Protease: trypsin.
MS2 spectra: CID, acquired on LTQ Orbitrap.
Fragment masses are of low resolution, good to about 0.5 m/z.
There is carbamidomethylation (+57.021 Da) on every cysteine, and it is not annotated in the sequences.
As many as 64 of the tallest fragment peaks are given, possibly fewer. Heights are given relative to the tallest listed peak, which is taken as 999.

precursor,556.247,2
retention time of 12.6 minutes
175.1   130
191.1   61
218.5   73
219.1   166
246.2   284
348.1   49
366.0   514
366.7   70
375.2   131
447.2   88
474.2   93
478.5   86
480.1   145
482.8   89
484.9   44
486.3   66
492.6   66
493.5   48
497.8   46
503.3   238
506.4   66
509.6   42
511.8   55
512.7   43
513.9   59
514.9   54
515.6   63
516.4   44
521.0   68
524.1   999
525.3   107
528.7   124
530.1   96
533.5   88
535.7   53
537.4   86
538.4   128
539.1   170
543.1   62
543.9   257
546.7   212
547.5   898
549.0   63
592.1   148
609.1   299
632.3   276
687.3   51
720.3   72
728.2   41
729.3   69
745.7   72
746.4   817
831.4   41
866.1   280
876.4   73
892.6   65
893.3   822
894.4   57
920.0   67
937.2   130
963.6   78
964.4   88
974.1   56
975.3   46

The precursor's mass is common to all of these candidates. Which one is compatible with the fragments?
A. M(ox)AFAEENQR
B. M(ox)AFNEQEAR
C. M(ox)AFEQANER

Best fit: B
Matches among the b and y ions: 10 for A, 16 for B and 9 for C.

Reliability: 0.99
Ion assignments: {"175.1": "y1", "191.1": "a2", "219.1": "b2", "246.2": "y2", "348.1": "b3-H2O", "366.0": "b3", "375.2": "y3", "447.2": "y7²⁺", "480.1": "b4", "482.8": "y8²⁺", "486.3": "y4-NH3", "503.3": "y4", "547.5": "precursor-H2O²⁺", "592.1": "b5-NH3", "609.1": "b5", "632.3": "y5", "720.3": "b6-NH3", "728.2": "y6-H2O", "729.3": "y6-NH3", "746.4": "y6", "866.1": "b7", "876.4": "y7-NH3", "893.3": "y7", "894.4": "y7 iso1", "937.2": "b8", "964.4": "y8"}